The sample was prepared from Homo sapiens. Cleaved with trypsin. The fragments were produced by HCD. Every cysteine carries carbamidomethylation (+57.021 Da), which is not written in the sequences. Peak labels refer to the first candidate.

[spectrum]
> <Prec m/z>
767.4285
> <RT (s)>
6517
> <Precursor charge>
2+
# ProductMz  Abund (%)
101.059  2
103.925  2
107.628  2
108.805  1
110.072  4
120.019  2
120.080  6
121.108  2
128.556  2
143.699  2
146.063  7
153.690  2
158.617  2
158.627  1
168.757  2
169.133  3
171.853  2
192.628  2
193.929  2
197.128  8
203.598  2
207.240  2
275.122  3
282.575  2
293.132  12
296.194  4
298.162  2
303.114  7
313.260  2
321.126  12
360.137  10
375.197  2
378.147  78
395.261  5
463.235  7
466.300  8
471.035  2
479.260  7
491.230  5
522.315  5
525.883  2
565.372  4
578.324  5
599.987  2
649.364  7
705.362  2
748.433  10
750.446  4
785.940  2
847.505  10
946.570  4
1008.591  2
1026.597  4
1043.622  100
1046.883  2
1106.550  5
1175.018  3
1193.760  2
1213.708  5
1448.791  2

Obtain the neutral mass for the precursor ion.
Neutral mass = 2 × (m/z − 1.00728) = 1532.842 Da.

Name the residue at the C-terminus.
That is lysine (K).

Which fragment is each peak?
{"479.260": "y4", "578.324": "y5", "649.364": "y6", "748.433": "y7", "847.505": "y8", "946.570": "y9", "1043.622": "y10", "522.315": "y10 2+", "321.126": "b2", "378.147": "b3", "491.230": "b4", "1026.597": "y10-NH3", "303.114": "b2-H2O", "360.137": "b3-H2O", "146.063": "a1", "293.132": "a2", "463.235": "a4", "169.133": "PV-CO internal", "197.128": "PV internal", "296.194": "PVV internal", "395.261": "PVVV internal", "466.300": "PVVVA internal", "565.372": "PVVVAV internal", "120.080": "imm. F"}

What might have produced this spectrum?
(+42.01)-MFGIPVVVAVNAFK (99%)

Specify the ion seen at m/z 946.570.
The peak at m/z 946.570 belongs to y9, i.e. the last 9 residues (VVVAVNAFK), charge 1+.

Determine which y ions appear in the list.
y4, y5, y6, y7, y8, y9 and y10.

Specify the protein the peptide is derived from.
C-1-tetrahydrofolate synthase, cytoplasmic (MTHFD1, P11586), residues 747 to 760.